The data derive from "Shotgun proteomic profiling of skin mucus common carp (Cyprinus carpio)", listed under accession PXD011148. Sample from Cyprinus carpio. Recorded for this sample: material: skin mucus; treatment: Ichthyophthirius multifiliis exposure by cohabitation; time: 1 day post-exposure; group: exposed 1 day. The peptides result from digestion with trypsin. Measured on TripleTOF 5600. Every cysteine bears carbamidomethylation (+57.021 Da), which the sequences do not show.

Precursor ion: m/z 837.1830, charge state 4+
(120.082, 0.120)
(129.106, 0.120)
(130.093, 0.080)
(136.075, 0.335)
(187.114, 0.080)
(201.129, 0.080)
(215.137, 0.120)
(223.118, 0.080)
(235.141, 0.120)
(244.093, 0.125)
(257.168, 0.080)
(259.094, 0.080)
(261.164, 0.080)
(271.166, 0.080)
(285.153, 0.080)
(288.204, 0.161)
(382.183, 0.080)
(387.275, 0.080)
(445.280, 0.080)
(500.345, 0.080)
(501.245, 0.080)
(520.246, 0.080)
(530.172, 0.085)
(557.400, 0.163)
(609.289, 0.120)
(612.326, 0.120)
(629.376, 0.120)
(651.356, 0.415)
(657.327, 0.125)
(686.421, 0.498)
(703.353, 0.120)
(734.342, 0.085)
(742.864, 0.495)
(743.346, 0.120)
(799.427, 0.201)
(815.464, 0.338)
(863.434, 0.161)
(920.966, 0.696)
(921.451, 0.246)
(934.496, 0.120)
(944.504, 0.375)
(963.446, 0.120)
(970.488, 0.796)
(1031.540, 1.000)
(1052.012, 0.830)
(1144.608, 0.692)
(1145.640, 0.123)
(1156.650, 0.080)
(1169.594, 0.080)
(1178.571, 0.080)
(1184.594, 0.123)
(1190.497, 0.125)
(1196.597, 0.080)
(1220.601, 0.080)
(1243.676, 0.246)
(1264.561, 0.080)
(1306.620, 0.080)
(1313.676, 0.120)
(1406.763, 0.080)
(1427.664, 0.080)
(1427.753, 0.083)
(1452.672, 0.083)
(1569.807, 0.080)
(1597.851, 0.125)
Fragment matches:
120.082  immonium F
136.075  immonium Y
244.093  internal EN
259.094  internal EE
288.204  y2
382.183  b3
387.275  y3
651.356  b5
657.327  b11^2
686.421  y6
734.342  b13-NH3^2
742.864  b13^2
815.464  y7
863.434  b15^2
920.966  b16^2
934.496  b8
944.504  y8
970.488  b17^2
1031.540  y9
1052.012  b18^2
1144.608  y10
1243.676  y11
1313.676  b11
1406.763  y12
Likeliest peptide: SFFLRPGEHLENGIQDVYVLSEEEGLVLR
Probability correct: 99%
Also possible: none
Mass error: -0.4 ppm
Intensity explained: 66%
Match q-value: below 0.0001
Neutral mass: 3344.703 Da